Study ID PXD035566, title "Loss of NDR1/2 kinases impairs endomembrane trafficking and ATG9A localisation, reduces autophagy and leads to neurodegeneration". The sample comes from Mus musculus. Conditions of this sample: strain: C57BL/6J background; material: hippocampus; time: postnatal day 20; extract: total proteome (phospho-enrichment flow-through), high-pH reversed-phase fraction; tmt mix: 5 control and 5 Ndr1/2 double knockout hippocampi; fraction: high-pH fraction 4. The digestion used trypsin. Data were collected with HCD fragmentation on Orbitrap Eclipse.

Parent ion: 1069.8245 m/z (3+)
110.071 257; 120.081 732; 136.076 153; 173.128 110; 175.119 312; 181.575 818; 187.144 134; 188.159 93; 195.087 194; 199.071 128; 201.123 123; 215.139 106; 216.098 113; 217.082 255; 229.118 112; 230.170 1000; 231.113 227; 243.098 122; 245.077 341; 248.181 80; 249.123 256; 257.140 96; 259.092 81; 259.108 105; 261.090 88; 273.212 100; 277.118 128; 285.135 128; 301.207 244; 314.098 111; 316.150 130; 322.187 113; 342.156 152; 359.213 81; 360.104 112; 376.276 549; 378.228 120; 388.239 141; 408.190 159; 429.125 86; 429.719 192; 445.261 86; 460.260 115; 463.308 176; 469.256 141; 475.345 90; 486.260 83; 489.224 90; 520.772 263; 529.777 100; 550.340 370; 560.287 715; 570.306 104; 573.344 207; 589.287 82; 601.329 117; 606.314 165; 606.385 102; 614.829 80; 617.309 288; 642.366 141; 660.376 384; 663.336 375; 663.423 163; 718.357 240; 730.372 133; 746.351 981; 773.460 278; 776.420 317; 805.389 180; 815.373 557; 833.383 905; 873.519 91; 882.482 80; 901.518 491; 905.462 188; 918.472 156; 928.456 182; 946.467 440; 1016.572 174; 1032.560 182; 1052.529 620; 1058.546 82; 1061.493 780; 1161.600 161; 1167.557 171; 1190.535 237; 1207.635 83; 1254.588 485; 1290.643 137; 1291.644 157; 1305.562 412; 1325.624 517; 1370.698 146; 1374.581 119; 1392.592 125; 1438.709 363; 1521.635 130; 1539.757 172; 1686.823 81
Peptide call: [TMT6plex]-ASGDGESLDEDSEFTLASDFEIGHFFR (very strong)
Theoretical neutral mass: 3206.4519 Da | Matched intensity: 68% | Cleavages seen: 26 of 26 | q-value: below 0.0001 | Protein: Nucleosome assembly protein 1-like 4 (Nap1l4, Q78ZA7) | Neutral mass: 3206.452 Da | Residues the ladder does not order: none
Peak annotations: immonium H = 110.07; immonium F = 120.08; internal-SL-CO = 173.13; y(1) = 175.12; internal-TL-CO = 187.14; internal-GH = 195.09; internal-ES-H2O = 199.07; internal-SL = 201.12; internal-TL = 215.14; internal-ES = 217.08; internal-LD = 229.12; cleaved tag = 230.17; internal-FT-H2O = 231.11; internal-DE = 245.08; internal-FT = 249.12; internal-HF-CO = 257.14; internal-EF-H2O = 259.11; a(1) = 273.21; internal-EF = 277.12; internal-HF = 285.14; b(1) = 301.21; internal-SLD = 316.15; y(2) = 322.19; internal-GHF = 342.16; internal-DED = 360.10; b(2) = 388.24; b(3) = 445.26; y(3) = 469.26; internal-GHFF = 489.22; b(4) = 560.29; y(4)-NH3 = 589.29; y(4) = 606.31; b(5) = 617.31; y(5) = 663.34; a(6) = 718.36; b(6) = 746.35; y(6) = 776.42; a(7) = 805.39; b(7)-H2O = 815.37; b(7) = 833.38; y(7) = 905.46; a(8) = 918.47; b(8)-H2O = 928.46; b(8) = 946.47; y(8) = 1052.53; b(9) = 1061.49; y(9) = 1167.56; b(10) = 1190.54; y(10) = 1254.59; b(11) = 1305.56; y(11) = 1325.62; b(12)-H2O = 1374.58; b(12) = 1392.59; y(12) = 1438.71; b(13) = 1521.64; y(13) = 1539.76; y(14) = 1686.82
Probably mixed in: [TMT6plex]-AYHEQLSVAEITNAC[Carbamidomethyl]FEPANQMVK[TMT6plex] [z=3] - y(1) = 376.28; y(2) = 475.35; b(3) = 601.33; y(3) = 606.39; b(4) = 730.37; y(7) = 1016.57; b(7) = 1058.55